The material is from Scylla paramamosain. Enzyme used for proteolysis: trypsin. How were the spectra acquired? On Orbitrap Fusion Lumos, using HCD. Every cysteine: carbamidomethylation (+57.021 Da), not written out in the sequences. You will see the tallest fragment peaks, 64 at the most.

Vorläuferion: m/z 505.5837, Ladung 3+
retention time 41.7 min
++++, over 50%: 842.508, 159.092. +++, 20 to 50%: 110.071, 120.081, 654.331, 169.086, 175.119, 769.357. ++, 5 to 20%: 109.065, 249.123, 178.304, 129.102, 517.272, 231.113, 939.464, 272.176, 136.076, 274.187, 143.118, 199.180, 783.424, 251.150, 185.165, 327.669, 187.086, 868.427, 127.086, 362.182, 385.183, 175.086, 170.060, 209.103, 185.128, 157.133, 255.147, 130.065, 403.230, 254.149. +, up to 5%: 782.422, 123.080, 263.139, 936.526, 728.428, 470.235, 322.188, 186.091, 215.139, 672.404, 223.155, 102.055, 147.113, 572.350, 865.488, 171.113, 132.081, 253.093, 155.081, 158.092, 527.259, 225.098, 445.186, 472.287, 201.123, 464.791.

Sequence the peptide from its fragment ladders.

The neutral mass of the precursor (m/z 505.5837, 3+) is 1513.729 Da.

y ladder from the C-terminus, baseline water + proton = 19.018:
y1 175.119: +156.101 = R
y2 274.187: +99.068 = V
y3 403.230: +129.043 = E
y4 517.272: +114.042 = N
y5 654.331: +137.059 = H
y6 769.357: +115.026 = D
y7 868.427: +99.070 = V
y8 939.464: +71.037 = A
From the final y ion to the whole peptide (MH+): 575.27 = a gap, left open

Putting the steps together: (575.27 Da)AVDHNEVR. This is not a full sequence.

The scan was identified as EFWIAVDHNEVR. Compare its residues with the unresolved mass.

575.27 = EFWI (calculated 575.274)
Whole peptide: calculated 1513.731 Da, measured 1513.729.

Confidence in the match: 99%
Peak annotations: 102.055 is a1, 110.071 is imm(H), 120.081 is imm(F), 143.118 is int(AV-CO), 157.133 is int(IA-CO), 158.092 is y1-NH3, 159.092 is imm(W), 171.113 is int(AV), 175.119 is y1, 185.128 is int(IA), 225.098 is int(DH-CO), 249.123 is a2, 253.093 is int(DH), 274.187 is y2, 327.669 is y5++, 385.183 is y6++, 403.230 is y3, 445.186 is b3-H2O, 470.235 is y8++, 517.272 is y4, 654.331 is y5, 769.357 is y6, 868.427 is y7, 939.464 is y8